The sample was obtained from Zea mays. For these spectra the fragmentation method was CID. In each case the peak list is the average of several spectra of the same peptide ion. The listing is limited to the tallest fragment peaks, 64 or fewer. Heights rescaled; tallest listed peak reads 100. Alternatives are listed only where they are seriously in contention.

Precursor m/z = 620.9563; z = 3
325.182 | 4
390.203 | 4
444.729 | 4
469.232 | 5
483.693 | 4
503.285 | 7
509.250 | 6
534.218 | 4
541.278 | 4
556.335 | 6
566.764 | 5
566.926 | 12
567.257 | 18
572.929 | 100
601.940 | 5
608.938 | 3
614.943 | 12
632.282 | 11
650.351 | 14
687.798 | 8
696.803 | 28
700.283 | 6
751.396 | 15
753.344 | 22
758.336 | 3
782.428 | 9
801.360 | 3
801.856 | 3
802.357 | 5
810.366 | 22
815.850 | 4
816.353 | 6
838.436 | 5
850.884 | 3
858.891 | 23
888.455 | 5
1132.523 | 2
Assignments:
y3	390.203
y4	503.285
y5	650.351
y6	751.396
y7	888.455
y7^2+	444.729
y8^2+	509.250
y9	1132.523
y9^2+	566.764
y10^2+	632.282
y11^2+	696.803
y12^2+	753.344
y13^2+	810.366
y14^2+	858.891
y14^3+	572.929
y15^3+	601.940
b5	469.232
y11-18^2+	687.798
y13-18^2+	801.360
y13-17^2+	801.856
precursor-18^3+	614.943
int PNI	325.182
int PNIEMD	700.283
y13-17^2+ M+1	802.357
Hits:
* GSPNIEMDEHTFLTNR (99%)
Mods: none
Order not fixed by the main ion series: T14-R16